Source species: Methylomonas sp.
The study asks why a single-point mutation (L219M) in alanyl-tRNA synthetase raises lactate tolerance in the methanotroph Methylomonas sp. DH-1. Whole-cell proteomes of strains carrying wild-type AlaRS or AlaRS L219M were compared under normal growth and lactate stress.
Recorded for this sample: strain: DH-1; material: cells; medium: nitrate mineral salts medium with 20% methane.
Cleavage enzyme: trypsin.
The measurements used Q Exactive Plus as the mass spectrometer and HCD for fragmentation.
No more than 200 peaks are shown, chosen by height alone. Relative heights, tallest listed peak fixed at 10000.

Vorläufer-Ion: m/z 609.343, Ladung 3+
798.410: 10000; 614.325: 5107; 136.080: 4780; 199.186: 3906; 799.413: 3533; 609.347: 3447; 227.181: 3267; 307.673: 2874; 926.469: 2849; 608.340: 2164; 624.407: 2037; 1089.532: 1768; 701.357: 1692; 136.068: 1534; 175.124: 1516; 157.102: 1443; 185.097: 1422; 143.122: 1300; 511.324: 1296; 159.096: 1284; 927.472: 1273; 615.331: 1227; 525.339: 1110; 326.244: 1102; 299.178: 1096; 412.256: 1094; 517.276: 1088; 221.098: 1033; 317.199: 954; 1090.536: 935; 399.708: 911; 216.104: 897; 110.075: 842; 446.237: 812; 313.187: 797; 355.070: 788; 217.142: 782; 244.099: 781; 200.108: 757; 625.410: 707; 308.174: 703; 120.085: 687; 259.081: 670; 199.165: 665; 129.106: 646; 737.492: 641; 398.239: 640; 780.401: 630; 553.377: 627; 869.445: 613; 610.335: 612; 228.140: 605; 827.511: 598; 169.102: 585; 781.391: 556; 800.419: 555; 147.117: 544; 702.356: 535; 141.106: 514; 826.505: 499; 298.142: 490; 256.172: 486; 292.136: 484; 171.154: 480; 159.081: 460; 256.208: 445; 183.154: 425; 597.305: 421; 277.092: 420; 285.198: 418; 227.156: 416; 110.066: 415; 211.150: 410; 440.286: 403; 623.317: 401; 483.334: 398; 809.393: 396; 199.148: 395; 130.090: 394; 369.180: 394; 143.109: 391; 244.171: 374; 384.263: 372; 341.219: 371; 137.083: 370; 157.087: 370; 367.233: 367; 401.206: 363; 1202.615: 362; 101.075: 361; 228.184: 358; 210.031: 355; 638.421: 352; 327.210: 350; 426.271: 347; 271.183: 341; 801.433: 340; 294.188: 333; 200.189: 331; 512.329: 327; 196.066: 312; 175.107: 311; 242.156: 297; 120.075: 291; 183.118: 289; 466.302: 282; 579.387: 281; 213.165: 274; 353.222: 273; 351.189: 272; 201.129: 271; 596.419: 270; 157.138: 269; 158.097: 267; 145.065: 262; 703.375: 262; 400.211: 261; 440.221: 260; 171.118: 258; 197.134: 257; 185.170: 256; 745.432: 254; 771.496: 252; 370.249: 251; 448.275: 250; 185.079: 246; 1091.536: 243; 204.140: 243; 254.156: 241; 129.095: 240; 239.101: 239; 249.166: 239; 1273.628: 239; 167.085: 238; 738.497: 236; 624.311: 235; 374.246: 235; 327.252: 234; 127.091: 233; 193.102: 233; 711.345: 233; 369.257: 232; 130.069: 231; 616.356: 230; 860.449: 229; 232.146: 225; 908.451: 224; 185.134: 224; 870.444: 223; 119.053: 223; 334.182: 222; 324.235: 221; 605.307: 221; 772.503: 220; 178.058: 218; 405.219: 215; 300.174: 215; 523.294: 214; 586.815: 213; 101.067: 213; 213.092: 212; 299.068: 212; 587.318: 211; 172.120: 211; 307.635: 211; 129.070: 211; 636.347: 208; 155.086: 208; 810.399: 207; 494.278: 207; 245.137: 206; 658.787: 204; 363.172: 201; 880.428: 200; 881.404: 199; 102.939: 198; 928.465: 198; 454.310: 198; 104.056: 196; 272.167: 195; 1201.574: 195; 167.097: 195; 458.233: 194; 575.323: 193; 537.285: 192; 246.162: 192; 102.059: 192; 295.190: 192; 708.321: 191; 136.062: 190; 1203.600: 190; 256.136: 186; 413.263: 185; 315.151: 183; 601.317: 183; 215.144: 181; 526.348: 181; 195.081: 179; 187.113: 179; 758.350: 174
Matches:
1) IIVVGAAIYGAPSPAEAAR [99%]
PTMs: none; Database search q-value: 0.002; Neutral mass: 1825.007 Da; Cleavage: one end was not made by the enzyme; Residues the ladder does not order: I1-V3, V4-A7, E16-R19
Ion assignments: 298.142 internal PAE, 313.187 internal GAAI, 326.244 b3, 399.708 y8^2, 400.211 y8^2 13C, 446.237 y4, 517.276 y5, 597.305 y6-NH3, 609.347 precursor^3, 614.325 y6, 615.331 y6 13C, 624.407 b7, 625.410 b7 13C, 701.357 y7, 702.356 y7 13C, 737.492 b8, 738.497 b8 13C, 780.401 y8-H2O, 781.391 y8-NH3, 798.410 y8, 799.413 y8 13C, 800.419 y8 13C2, 869.445 y9, 870.444 y9 13C, 908.451 y10-H2O, 926.469 y10, 927.472 y10 13C, 1089.532 y11, 1090.536 y11 13C, 1091.536 y11 13C2, 1202.615 y12